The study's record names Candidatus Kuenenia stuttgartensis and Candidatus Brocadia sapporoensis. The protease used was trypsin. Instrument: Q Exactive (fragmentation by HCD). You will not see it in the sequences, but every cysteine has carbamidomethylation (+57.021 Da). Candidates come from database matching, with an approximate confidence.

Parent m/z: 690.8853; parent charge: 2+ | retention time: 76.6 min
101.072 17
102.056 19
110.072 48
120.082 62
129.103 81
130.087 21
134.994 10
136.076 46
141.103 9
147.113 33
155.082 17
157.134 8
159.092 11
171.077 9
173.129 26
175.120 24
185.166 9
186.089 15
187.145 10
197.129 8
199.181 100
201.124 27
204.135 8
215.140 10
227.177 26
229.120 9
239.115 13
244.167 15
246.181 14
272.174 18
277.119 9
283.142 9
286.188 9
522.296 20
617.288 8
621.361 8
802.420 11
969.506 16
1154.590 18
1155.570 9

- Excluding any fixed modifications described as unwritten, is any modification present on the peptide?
  None to report.

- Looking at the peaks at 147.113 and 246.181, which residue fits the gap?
  Between the peaks lies a gap of 99.068, matching valine (V), for which the residue mass is 99.068.

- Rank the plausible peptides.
  - IIGQGSGFVFEVK - 0.99

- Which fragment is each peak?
  147.113 -> y1, 246.181 -> y2, 522.296 -> y4, 621.361 -> y5, 969.506 -> y9, 1154.590 -> y11, 227.177 -> b2, 129.103 -> y1-H2O, 130.087 -> y1-NH3, 199.181 -> a2, 101.072 -> Q immonium, 102.056 -> E immonium, 120.082 -> F immonium

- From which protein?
  Similar to serine proteinase HtrA/DegQ/DegS family (htrA, Q1Q415, Kuenenia stuttgartiensis), residues 112 to 124.

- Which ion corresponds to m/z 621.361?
  m/z 621.361 represents y5, namely the last 5 residues (VFEVK), charge 1+.

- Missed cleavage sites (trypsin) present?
  The peptide contains none.

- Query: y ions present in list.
  y1, y2, y4, y5, y9 and y11.